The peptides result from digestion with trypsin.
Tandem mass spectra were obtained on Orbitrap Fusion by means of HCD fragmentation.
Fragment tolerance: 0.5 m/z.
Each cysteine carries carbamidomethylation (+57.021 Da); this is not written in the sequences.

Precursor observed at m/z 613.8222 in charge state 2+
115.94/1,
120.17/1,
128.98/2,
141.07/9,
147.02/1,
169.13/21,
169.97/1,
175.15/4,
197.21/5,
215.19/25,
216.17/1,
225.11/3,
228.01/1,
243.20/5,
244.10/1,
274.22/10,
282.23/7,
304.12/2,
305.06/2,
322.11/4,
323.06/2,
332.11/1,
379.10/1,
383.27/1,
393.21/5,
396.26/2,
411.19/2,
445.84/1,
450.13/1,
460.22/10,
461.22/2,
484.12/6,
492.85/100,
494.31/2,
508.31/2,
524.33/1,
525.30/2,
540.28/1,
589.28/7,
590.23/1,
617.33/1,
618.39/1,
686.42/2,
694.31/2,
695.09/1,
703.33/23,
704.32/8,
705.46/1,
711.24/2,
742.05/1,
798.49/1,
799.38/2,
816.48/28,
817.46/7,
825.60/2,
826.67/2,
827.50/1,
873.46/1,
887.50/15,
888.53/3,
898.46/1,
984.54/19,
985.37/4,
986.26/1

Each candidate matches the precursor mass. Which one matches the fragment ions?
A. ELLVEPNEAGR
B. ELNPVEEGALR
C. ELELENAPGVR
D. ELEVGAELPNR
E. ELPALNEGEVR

ELPALNEGEVR, listed as E. Matched b and y fragment ions: 5 for A, 4 for B, 7 for C, 5 for D and 12 for E.

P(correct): 99%
Labelled peaks:
175.15	y1+
215.19	a2+
225.11	b2-H2O+
243.20	b2+
274.22	y2+
322.11	b3-H2O+
393.21	b4-H2O+
460.22	y4+
461.22	y4+ isotope
492.85	y9++
589.28	y5+
590.23	y5+ isotope
703.33	y6+
704.32	y6+ isotope
799.38	y7-NH3+
816.48	y7+
817.46	y7+ isotope
887.50	y8+
888.53	y8+ isotope
984.54	y9+
985.37	y9+ isotope